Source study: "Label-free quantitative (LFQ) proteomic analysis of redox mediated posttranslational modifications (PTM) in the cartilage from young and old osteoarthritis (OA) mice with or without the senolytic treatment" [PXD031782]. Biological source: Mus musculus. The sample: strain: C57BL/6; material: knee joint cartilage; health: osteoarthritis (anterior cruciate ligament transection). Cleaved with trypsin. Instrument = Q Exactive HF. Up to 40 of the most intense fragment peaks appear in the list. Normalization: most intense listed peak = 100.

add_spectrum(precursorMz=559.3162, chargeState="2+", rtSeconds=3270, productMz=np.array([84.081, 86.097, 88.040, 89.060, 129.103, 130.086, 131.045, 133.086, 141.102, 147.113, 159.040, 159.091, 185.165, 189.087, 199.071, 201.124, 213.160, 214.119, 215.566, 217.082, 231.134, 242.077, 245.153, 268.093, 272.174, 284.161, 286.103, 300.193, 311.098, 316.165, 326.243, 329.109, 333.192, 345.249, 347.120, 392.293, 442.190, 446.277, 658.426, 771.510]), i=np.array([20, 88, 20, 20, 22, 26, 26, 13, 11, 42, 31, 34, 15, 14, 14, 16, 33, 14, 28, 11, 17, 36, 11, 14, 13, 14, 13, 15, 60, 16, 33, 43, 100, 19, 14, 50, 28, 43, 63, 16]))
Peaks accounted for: 147.113 [y1] | 333.192 [y2] | 446.277 [y3] | 658.426 [y5] | 771.510 [y6] | 159.040 [b1] | 347.120 [b3] | 129.103 [y1-H2O] | 130.086 [y1-NH3] | 316.165 [y2-NH3] | 242.077 [b2-H2O] | 329.109 [b3-H2O] | 442.190 [b4-H2O] | 131.045 [a1] | 185.165 [internal LV-CO] | 189.087 [internal TS] | 201.124 [internal SL] | 213.160 [internal LV] | 300.193 [internal SLV] | 326.243 [internal LVI] | 84.081 [K-NH3 immonium] | 86.097 [L/I immonium] | 88.040 [D immonium] | 159.091 [W immonium]
Putative IDs:
1) [Carbamyl]-DTSLVILWK, probable
Modified residues: carbamylation on the N-terminus | Mass error: -0.1 ppm | Protein match: Myomesin 2 (Myom2, Q14BI5) | Organism: Mus musculus | Measured neutral mass: 1116.618 Da